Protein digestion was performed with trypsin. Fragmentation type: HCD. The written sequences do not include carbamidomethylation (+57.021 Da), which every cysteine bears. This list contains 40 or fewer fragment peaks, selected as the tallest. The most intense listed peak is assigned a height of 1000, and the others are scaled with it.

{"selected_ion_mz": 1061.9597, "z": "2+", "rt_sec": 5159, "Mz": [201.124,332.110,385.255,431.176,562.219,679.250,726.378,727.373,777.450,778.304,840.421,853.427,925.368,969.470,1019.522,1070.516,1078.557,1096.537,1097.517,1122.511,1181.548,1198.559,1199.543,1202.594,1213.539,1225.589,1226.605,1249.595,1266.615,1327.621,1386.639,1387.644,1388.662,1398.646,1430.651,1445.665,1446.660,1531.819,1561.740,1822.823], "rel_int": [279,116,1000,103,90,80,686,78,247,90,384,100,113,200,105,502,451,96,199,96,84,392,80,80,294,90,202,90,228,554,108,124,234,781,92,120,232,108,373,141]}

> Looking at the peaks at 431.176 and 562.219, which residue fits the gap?
A difference of 131.043 is observed; it matches methionine (M), residue mass 131.040.

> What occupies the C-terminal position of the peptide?
That is arginine (R).

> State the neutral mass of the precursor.
The m/z less the proton mass (1.00728), all multiplied by 2, is 2121.905 Da.

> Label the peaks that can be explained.
- y3, 385.26
- y6, 726.38
- y7, 840.42
- y8, 969.47
- y9, 1070.52
- y10, 1198.56
- y11, 1327.62
- y12, 1398.65
- y13, 1561.74
- b2, 201.12
- b4, 431.18
- b5, 562.22
- b8, 925.37
- y10-NH3, 1181.55
- b7-H2O, 778.30
- internal-TDD, 332.11

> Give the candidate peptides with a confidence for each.
VTDDMYAEQTENPEN(deam)PLR
Estimated probability: 0.99
Could also be: -